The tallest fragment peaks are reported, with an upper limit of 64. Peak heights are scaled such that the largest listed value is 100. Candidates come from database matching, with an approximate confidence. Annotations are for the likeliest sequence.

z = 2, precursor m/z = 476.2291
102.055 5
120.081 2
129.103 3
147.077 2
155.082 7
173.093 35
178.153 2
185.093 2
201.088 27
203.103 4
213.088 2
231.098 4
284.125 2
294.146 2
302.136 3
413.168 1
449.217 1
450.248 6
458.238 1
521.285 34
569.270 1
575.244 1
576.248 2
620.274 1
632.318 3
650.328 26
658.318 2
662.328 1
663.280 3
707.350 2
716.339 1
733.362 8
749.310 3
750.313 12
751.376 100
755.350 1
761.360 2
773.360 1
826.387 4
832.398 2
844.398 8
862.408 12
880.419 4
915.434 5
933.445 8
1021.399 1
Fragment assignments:
751.376	y7
173.093	a2
521.285	y5
201.088	b2
650.328	y6
862.408	b8
844.398	b8-H2O
733.362	y7-H2O
450.248	y4
102.055	immonium E
231.098	ET internal
203.103	ET-CO internal
880.419	y8
302.136	b3
632.318	y6-H2O
213.088	ET-H2O internal
147.077	y2
658.318	b6
120.081	immonium F
294.146	y3
284.125	b3-H2O
458.238	TEAR internal
413.168	b4-H2O
Rank 1: AETEARFGA
Match confidence: very high
Modified residues: none
Molecular formula: C40H62N12O15
Mass error: -2.2 ppm
Matched intensity: 82%
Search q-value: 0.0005
Protein match: Keratin, type I cytoskeletal 19 (KRT19, P08727)
Position in protein: 325-333
Species: Homo sapiens
Order not shown by the fragments: none

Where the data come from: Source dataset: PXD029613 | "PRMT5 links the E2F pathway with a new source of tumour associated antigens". Source species: Homo sapiens. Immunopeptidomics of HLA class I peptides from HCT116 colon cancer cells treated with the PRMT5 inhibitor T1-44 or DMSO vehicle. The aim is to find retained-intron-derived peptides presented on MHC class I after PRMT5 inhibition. Sample details: strain: HCT116; material: colon cancer cells. No protease step here; the peptides were measured undigested. These spectra were measured on Orbitrap Fusion Lumos.